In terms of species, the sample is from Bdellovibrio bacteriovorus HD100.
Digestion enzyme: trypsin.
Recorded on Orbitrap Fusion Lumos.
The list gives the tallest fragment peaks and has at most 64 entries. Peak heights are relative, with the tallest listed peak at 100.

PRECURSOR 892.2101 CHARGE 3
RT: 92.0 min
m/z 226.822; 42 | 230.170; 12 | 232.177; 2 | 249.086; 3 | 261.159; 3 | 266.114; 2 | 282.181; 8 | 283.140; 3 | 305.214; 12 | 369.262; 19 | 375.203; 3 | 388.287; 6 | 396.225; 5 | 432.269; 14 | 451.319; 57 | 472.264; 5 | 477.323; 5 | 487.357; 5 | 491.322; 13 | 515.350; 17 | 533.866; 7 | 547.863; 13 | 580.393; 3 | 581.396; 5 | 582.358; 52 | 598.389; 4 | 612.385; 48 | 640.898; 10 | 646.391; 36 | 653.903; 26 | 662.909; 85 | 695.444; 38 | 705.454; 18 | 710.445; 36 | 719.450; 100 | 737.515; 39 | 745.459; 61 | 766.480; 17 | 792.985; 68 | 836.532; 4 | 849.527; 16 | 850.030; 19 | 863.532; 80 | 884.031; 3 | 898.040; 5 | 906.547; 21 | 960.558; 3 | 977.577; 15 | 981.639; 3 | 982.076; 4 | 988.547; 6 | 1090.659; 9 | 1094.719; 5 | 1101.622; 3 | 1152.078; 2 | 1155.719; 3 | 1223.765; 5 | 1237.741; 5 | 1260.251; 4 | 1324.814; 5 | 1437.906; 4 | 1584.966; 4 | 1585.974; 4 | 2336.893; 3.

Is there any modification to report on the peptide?
Yes, specifically a TMTpro tag on the N-terminus, a TMTpro tag on K1 and a TMTpro tag on K15.

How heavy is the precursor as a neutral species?
Computed: 2673.608 Da. Method: (m/z − 1.00728) × 3.

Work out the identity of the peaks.
451.319 = y1, 582.358 = y2, 695.444 = y3, 766.480 = y4, 863.532 = y5, 432.269 = y5++, 977.577 = y6, 1090.659 = y7, 737.515 = b1, 369.262 = b1++, 981.639 = b3, 491.322 = b3++, 1094.719 = b4, 547.863 = b4++, 1223.765 = b5, 612.385 = b5++, 1324.814 = b6, 662.909 = b6++, 1437.906 = b7, 719.450 = b7++, 1584.966 = b8, 792.985 = b8++, 849.527 = b9++, 906.547 = b10++, 960.558 = y6-NH3, 653.903 = b6-H2O++, 710.445 = b7-H2O++, 898.040 = b10-NH3++, 982.076 = b12-NH3++, 261.159 = internal FI, 282.181 = internal PAL, 283.140 = internal NPA, 375.203 = internal FLN, 396.225 = internal LNPA, 305.214 = whole tag, 850.030 = b9++ isotope, 1585.974 = b8 isotope

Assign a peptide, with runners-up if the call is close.
(+304.21)-K(+304.21)PFIETLFLNPALMK(+304.21)
Match probability: 0.99

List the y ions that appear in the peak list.
y1, y2, y3, y4, y5, y6 and y7.

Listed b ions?
b1, b3, b4, b5, b6, b7, b8, b9 and b10.